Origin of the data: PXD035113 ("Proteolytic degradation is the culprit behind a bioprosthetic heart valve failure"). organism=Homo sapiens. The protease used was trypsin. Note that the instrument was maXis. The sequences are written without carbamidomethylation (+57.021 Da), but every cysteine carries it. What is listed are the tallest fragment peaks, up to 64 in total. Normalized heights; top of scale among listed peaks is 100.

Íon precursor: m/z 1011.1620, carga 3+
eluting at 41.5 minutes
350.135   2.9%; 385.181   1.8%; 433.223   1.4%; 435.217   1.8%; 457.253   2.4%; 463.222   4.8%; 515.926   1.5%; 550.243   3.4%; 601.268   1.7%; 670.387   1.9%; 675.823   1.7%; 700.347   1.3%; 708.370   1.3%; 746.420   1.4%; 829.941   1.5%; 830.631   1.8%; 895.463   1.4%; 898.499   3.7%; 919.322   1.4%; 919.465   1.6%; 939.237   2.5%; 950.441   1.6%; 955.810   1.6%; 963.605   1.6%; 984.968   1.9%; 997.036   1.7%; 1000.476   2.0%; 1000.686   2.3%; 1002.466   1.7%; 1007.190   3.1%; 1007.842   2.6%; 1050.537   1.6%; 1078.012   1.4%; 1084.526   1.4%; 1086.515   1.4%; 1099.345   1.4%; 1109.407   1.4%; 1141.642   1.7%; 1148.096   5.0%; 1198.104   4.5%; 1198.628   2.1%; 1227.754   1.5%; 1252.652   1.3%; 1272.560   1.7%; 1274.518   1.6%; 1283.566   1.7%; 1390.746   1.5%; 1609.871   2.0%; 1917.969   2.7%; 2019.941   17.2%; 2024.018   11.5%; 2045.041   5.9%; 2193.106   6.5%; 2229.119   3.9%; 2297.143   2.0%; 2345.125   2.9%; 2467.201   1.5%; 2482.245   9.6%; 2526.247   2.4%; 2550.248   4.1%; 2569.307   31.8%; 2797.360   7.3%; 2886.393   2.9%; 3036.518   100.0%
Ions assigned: 350.135 b3; 463.222 b4; 550.243 b5; 670.387 y6; 746.420 y13-H2O^2; 898.499 y8; 1198.104 y20^2; 1274.518 b11; 1917.969 y16; 2193.106 y18; 2482.245 y21; 2569.307 y22; 2797.360 y24
Sequence: FSDISSTTFQCFTQLQELDLTATHLK (confidence 0.90)
Calculated monoisotopic mass: 3030.4645 Da; Bonds covered: 10 of 25; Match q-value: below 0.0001; Protein match: CD180 antigen (CD180, Q99467); Species: Homo sapiens; Measured neutral mass: 3030.464 Da; Order not fixed by the main ion series: F1-S2, F9-Q10, F12-L18, D19-L20, T21-K26